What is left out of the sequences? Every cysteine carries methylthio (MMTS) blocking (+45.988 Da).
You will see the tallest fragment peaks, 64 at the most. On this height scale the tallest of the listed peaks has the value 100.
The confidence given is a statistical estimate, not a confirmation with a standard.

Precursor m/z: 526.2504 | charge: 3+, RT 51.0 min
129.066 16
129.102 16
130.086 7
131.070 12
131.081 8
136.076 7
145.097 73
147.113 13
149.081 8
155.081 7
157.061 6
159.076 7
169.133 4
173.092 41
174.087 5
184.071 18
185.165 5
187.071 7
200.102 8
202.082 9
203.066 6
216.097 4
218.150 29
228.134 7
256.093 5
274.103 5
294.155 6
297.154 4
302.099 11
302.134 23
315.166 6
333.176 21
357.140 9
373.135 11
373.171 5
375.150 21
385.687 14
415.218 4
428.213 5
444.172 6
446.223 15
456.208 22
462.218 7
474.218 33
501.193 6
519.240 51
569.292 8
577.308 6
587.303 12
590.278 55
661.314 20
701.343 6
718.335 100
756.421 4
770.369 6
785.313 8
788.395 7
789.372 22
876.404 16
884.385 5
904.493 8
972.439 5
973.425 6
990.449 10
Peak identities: int(AG) (129.066) | y1-18 (129.102) | y1-17 (130.086) | int(AS-28) (131.081) | a2 (145.097) | y1 (147.113) | b2-18 (155.081) | int(AS) (159.076) | b2 (173.092) | int(NS-28) (174.087) | int(NS-18) (184.071) | int(GE) (187.071) | int(AGA) (200.102) | int(NS) (202.082) | int(SD) (203.066) | int(SAG) (216.097) | y2 (218.150) | int(IN) (228.134) | int(ASD-18) (256.093) | int(ASD) (274.103) | int(GED) (302.099) | int(SDV) (302.134) | y3-18 (315.166) | y3 (333.176) | b4-18 (357.140) | int(AGED) (373.135) | int(ASDV) (373.171) | b4 (375.150) | int(SDVI) (415.218) | a5 (446.223) | b5-18 (456.208) | y4 (462.218) | b5 (474.218) | y5 (519.240) | b6-18 (569.292) | b6 (587.303) | y6 (590.278) | y7 (661.314) | b7 (701.343) | y8 (718.335) | b8-18 (770.369) | y9 (789.372) | y10 (876.404) | y11-18 (972.439) | y11-17 (973.425) | y11 (990.449)
Peptide call: TASDVINSAGAAGEDAK (confident)
Modifications: none; Formula: C63H105N19O28; Share of listed intensity explained: 87%; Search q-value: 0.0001; Species: Marchantia polymorpha

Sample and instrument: Taxonomy: Marchantia polymorpha. The protease used was trypsin. The instrument in this experiment was Orbitrap Exploris 480; ions were fragmented by HCD.